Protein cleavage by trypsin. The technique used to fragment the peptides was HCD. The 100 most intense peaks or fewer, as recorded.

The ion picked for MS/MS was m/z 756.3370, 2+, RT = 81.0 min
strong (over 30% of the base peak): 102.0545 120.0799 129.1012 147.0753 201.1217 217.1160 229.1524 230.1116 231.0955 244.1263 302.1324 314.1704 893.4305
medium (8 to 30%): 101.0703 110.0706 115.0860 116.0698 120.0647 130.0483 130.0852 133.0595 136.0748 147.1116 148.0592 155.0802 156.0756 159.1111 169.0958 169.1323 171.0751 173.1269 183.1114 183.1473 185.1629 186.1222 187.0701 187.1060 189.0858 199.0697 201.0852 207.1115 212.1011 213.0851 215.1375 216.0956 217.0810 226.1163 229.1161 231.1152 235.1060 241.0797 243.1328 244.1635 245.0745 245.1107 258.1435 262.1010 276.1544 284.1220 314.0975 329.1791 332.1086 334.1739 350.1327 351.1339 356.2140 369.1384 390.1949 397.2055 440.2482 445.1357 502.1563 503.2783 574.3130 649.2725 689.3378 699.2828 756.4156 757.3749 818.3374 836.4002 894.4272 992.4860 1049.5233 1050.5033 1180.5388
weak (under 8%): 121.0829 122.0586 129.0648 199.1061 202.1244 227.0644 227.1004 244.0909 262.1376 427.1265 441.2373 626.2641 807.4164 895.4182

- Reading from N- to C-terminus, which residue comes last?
  Lysine, written K.

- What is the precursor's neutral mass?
  Subtract 1.00728 from the m/z and multiply the result by 2: 1510.659 Da.

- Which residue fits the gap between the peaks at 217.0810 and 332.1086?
  Observed difference: 115.0276. Matching residue: aspartate (D). Residue mass: 115.0269.

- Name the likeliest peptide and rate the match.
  {"ESDMGVGFDALNEK": "high"}

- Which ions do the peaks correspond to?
  102.0545 is a1 | 120.0799 is immonium F | 121.0829 is immonium F 13C | 129.1012 is y1-H2O | 130.0852 is y1-NH3 | 147.1116 is y1 | 189.0858 is a2 | 199.0697 is b2-H2O | 217.0810 is b2 | 258.1435 is y2-H2O | 276.1544 is y2 | 314.0975 is b3-H2O | 332.1086 is b3 | 390.1949 is y3 | 445.1357 is b4-H2O | 502.1563 is b5-H2O | 503.2783 is y4 | 574.3130 is y5 | 689.3378 is y6 | 836.4002 is y7 | 893.4305 is y8 | 894.4272 is y8 13C | 992.4860 is y9 | 1049.5233 is y10 | 1180.5388 is y11

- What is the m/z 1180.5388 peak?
  m/z 1180.5388 is due to y11, that is, the last 11 residues (MGVGFDALNEK), charge 1+.